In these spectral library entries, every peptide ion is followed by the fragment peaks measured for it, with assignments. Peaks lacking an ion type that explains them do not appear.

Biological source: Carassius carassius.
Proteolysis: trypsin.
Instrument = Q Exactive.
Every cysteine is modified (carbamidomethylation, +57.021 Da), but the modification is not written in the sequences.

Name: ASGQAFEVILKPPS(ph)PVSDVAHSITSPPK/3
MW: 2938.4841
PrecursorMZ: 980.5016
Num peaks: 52
159.077 38 b2
186.088 52 int. GQ
242.186 48 int. LK
244.165 49 y2
273.119 50 int. SGQ
277.119 29 int. FE
323.208 31 y3-H2O
326.145 41 b4-H2O
341.218 193 y3
344.156 77 b4
348.155 32 int. AFE
376.187 50 int. FEV
398.166 30 b5-NH3
415.194 73 b5
428.249 42 y4
447.221 39 int. AFEV
489.271 38 int. FEVI
529.299 29 y5
544.250 41 b6-H2O
562.264 45 b6
673.293 37 b7-H2O
691.304 32 b7
729.414 57 y7
790.368 77 b8
866.480 74 y8
885.452 35 b9-H2O
889.429 39 y17-H2O 2+
903.455 116 b9
937.506 61 y9
1016.538 48 b10
1036.586 48 y10
1075.566 101 y20 2+
1140.643 56 y22-H3PO4 2+
1238.633 106 y12
1249.693 32 y24-H3PO4 2+
1434.765 241 y14
1503.771 256 y15-H3PO4
1600.826 67 y16-H3PO4
1697.883 622 y17-H3PO4
1795.873 999 y17
1825.981 274 y18-H3PO4
1923.952 262 y18
1939.063 126 y19-H3PO4
2037.037 149 y19
2052.148 270 y20-H3PO4
2249.181 246 y21
2280.245 110 y22-H3PO4
2360.204 99 y22-H2O
2378.233 77 y22
2427.320 209 y23-H3PO4
2525.306 198 y23
2596.325 72 y24
Posterior probability: 99%

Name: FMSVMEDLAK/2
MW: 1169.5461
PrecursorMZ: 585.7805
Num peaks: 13
200.138 30 y2-H2O
201.123 37 y2-NH3
218.150 22 y2
229.118 25 int. DL
251.121 363 a2
279.116 57 b2
331.230 48 y3
348.138 37 b3-H2O
376.117 58 int. MED
446.261 69 y4
706.341 317 y6
805.407 88 y7
892.442 999 y8
Posterior probability: 99%